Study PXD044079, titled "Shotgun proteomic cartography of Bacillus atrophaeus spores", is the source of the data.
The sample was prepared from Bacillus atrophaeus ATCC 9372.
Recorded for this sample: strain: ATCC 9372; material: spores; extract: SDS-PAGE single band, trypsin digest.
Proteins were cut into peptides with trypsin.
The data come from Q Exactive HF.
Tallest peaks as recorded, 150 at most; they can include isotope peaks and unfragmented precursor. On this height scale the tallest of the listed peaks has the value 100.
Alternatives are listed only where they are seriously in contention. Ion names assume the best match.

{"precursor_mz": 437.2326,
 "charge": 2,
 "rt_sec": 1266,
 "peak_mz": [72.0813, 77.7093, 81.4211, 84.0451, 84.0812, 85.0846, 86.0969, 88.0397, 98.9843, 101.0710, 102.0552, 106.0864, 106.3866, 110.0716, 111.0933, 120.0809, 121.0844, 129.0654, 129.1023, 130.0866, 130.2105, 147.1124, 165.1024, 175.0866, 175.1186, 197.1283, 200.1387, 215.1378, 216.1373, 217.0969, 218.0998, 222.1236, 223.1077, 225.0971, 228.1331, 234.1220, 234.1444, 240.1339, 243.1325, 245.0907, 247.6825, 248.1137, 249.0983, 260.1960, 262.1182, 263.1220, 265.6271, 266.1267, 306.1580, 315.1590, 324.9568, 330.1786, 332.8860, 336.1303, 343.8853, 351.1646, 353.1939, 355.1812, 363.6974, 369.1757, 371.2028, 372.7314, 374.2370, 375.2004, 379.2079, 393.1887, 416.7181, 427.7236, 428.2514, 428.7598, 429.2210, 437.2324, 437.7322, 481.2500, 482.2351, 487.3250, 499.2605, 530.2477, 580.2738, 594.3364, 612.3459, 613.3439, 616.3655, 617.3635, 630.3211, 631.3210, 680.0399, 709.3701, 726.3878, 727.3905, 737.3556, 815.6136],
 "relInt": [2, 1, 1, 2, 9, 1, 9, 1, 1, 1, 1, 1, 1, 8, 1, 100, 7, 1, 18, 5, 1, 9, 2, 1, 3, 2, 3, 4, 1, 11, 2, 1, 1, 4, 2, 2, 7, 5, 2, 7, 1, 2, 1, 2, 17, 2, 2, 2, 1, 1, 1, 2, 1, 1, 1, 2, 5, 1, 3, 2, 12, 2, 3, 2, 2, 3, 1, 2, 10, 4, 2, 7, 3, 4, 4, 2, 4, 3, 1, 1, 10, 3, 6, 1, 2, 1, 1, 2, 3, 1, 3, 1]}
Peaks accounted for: 147.1124 [y1 +K] | 234.1444 [y2 +S] | 371.2028 [y3 +H] | 499.2605 [y4 +Q] | 612.3459 [y5 +L] | 726.3878 [y6 +N] | 363.6974 [y6^2] | 262.1182 [b2 +FN] | 375.2004 [b3 +L] | 129.1023 [y1-H2O] | 130.0866 [y1-NH3] | 353.1939 [y3-H2O] | 481.2500 [y4-H2O] | 482.2351 [y4-NH3] | 594.3364 [y5-H2O] | 355.1812 [y6-NH3^2] | 245.0907 [b2-NH3] | 234.1220 [a2] | 437.2324 [parent^2] | 200.1387 [internal NL-CO] | 225.0971 [internal HS] | 228.1331 [internal NL] | 266.1267 [internal QH] | 379.2079 [internal LQH] | 84.0451 [Q-NH3 immonium] | 84.0812 [K-NH3 immonium] | 86.0969 [L/I immonium] | 101.0710 [Q immonium] | 110.0716 [H immonium] | 120.0809 [F immonium] | 85.0846 [K-NH3 immonium 13C] | 121.0844 [F immonium 13C] | 263.1220 [b2 13C] | 437.7322 [parent^2 13C] | 613.3439 [y5 13C] | 727.3905 [y6 13C]
First choice: FNLQHSK (99%)
Mods: none | Formula: C39H60N12O11 | Calculated mass: 872.4505 Da | Intensity explained: 71% | Protein match: lipoate--protein ligase (BATR1942_02735, A0ABM5LUJ0) | Location: 249-255 | Order taken from the database: none